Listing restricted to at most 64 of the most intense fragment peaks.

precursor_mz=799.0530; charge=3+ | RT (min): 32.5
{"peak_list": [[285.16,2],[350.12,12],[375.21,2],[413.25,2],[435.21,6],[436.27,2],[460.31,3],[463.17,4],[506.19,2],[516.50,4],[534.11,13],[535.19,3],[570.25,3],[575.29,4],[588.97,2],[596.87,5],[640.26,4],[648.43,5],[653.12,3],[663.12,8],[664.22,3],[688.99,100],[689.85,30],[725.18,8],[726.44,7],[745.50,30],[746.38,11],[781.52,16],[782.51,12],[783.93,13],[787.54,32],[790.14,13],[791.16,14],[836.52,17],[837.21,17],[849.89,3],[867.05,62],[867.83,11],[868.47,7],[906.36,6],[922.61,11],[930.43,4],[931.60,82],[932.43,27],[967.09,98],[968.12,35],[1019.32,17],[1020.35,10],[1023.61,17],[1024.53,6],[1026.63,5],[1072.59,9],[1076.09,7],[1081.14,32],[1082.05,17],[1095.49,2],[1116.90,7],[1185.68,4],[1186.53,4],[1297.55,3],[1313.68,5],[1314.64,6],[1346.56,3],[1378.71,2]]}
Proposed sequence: YADLAEDQLPSC[Carbamidomethyl]ESLKDTIAR (confidence 99%)
Mods: carbamidomethylation on C12
Molecular formula: C101H163N27O38S
Theoretical neutral mass: 2394.1373 Da
Precursor error: -0.1 ppm
Matched intensity: 61%
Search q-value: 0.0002
Protein match: Phosphoglycerate mutase (pgam1.S, Q6AZP8)
Precursor neutral mass: 2394.137 Da
Stretches of unproven order: Y1-A2, D7-Q8, C12-S14, L15-K16, T18-R21
Annotated peaks:
mz,ion
350.12,b3
460.31,y4
463.17,b4
506.19,a5
534.11,b5
535.19,b5+i
575.29,y5
596.87,y10²⁺
640.26,y11²⁺
663.12,b6
664.22,b6+i
688.99,y12²⁺
745.50,y13²⁺
781.52,b14-H2O²⁺
790.14,b14²⁺
867.05,y15²⁺
906.36,b8
922.61,y16-H2O²⁺
931.60,y16²⁺
967.09,y17²⁺
1019.32,b9
1020.35,b9+i
1023.61,y18²⁺
1081.14,y19²⁺

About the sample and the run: Derived from Xenopus laevis. The sample: material: oocytes; extract: glutathione pull-down, in-gel tryptic digest. Cleaved with trypsin. Mass spectrometer: LTQ Orbitrap Velos. MS2 resolution: low (0.5 m/z tolerance).